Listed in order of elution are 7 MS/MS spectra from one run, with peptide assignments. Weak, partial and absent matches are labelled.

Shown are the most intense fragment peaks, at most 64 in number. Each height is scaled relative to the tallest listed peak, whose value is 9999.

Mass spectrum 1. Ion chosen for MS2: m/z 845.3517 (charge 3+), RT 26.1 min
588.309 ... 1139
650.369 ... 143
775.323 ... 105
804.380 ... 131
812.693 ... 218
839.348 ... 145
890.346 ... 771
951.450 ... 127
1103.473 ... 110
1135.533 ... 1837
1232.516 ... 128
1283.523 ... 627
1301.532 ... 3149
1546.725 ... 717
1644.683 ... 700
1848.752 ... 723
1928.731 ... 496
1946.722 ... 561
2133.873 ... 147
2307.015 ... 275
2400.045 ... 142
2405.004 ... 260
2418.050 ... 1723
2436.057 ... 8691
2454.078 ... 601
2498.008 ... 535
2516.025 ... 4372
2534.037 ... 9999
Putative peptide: ERDSGTEDGRES(ph)PSFTDTPSQR - fairly high
Assignments: y5+ (588.309) | b7+ (775.323) | y7+ (804.380) | prec-H3PO4+++ (812.693) | prec-H2O+++ (839.348) | b8+ (890.346) | y8+ (951.450) | b10+ (1103.473) | y10+ (1135.533) | b11+ (1232.516) | b12-H3PO4+ (1301.532) | y14-H3PO4+ (1546.725) | y14+ (1644.683) | b17-H3PO4+ (1848.752) | b17-H2O+ (1928.731) | b17+ (1946.722) | y19+ (2133.873) | y21-H3PO4+ (2307.015) | y21+ (2405.004) | prec+ (2534.037)

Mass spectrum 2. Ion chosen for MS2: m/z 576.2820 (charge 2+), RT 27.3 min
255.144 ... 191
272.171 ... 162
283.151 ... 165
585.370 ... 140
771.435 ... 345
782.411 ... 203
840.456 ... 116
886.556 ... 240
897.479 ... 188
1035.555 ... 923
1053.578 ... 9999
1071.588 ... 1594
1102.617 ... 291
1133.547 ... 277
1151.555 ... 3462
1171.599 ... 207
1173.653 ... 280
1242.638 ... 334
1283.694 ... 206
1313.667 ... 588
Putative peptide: RGS(ph)GELTVPR - fairly high
Assignments: y2-NH3+ (255.144) | y2+ (272.171) | b3-H3PO4+ (283.151) | y5+ (585.370) | y7+ (771.435) | b8-H3PO4+ (782.411) | y8-H3PO4+ (840.456) | y9-H3PO4+ (897.479) | prec+ (1151.555)

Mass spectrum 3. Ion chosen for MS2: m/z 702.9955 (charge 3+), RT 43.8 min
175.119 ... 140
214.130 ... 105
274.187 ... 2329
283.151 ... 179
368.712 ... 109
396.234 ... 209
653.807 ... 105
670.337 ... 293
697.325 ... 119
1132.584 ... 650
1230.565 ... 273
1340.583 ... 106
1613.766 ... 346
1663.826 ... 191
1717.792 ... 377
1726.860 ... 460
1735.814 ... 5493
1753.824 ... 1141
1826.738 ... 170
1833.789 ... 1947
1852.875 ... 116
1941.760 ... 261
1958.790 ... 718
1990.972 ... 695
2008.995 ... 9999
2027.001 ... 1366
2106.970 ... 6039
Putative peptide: RGS(ph)LPSRPSPDLC(cam)GSADVR - fairly high
Assignments: y1+ (175.119) | b2+ (214.130) | y2+ (274.187) | b3-H3PO4+ (283.151) | b7-H3PO4++ (368.712) | b4-H3PO4+ (396.234) | prec-H3PO4+++ (670.337) | prec-NH3+++ (697.325) | b11-H3PO4+ (1132.584) | b11+ (1230.565) | y15+ (1613.766) | y16+ (1726.860) | b17-H3PO4+ (1735.814) | b17+ (1833.789) | y18-H3PO4+ (1852.875) | prec+ (2106.970)

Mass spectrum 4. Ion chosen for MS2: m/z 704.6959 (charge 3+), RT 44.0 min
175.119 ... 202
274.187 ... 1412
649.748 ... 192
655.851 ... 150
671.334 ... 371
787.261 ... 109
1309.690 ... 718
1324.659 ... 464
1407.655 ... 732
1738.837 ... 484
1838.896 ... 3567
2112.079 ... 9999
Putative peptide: TRVELPQGRGDDTALNDVR - low
Assignments: y1+ (175.119) | y2+ (274.187) | b12+ (1324.659) | y16-NH3+ (1738.837) | b17+ (1838.896) | prec+ (2112.079)

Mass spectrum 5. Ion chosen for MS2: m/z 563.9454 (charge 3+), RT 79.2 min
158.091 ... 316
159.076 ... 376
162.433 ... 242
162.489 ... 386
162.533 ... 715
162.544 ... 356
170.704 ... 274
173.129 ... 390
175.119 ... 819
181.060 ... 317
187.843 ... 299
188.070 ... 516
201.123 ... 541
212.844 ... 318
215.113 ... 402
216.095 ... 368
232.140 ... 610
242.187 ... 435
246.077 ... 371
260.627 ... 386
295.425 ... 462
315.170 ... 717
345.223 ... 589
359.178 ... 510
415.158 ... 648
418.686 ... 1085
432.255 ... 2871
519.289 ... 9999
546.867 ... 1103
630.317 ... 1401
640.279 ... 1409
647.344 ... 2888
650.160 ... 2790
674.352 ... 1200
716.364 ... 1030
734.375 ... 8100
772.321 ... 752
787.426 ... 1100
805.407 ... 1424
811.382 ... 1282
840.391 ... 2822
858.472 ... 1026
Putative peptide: IKS(ph)FESLASQSSLGR - medium; or IKSFES(ph)LASQSSLGR - very low
Assignments under the best match: y1-NH3+ (158.091) | AS internal (159.076) | SL-CO internal (173.129) | y1+ (175.119) | SL internal (201.123) | y2-NH3+ (215.113) | SQ internal (216.095) | y2+ (232.140) | b2+ (242.187) | y6-H2O++ (315.170) | y3+ (345.223) | y7-NH3++ (359.178) | y4+ (432.255) | y5+ (519.289) | y6-NH3+ (630.317) | y6+ (647.344) | b6-H3PO4+ (674.352) | y7-H2O+ (716.364) | y7+ (734.375) | b6+ (772.321) | b7-H3PO4+ (787.426) | y8+ (805.407) | b8-H3PO4+ (858.472)

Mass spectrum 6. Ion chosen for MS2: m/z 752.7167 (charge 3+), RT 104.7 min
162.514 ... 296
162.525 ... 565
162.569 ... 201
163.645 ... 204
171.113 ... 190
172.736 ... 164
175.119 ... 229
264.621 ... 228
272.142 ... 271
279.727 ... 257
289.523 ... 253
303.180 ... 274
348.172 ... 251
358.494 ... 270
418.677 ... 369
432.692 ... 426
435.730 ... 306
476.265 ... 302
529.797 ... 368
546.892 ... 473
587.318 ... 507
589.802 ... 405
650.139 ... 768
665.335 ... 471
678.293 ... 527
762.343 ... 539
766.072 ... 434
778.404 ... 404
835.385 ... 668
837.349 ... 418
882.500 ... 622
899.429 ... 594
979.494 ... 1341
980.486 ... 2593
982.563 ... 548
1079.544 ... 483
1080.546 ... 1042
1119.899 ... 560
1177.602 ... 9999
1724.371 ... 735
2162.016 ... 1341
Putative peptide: KQSVS(ph)ISGLVPTSNLQAYQR - very low; or KQSVSIS(ph)GLVPTSNLQAYQR - very low; or KQS(ph)VSISGLVPTSNLQAYQR - very low
Assignments under the best match: GL internal (171.113) | y1+ (175.119) | y2+ (303.180) | y5+ (665.335) | b9-H3PO4+ (882.500) | y8+ (979.494) | b9+ (980.486) | b10+ (1079.544) | y9+ (1080.546) | y10+ (1177.602)

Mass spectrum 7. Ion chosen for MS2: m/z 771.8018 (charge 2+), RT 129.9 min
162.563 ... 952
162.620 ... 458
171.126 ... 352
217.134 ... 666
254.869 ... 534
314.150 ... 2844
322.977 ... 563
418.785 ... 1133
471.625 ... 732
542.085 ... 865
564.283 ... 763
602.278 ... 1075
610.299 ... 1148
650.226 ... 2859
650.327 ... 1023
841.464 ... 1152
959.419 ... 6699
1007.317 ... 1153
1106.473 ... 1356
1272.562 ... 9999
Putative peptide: DGS(ph)PFGEYGGWYK - fairly high
Assignments: y10++ (602.278) | y5+ (610.299) | y8+ (959.419) | y9+ (1106.473) | y11-H3PO4+ (1272.562)

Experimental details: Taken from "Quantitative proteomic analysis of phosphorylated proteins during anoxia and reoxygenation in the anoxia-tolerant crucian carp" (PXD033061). Sample species: Carassius carassius. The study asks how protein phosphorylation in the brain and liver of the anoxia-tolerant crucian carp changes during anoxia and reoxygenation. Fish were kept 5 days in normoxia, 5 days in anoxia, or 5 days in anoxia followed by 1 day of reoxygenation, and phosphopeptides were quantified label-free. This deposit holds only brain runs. Sample details: material: brain; extract: phosphopeptides (TiO2 enrichment). The peptides result from digestion with trypsin. The spectra were recorded on Q Exactive.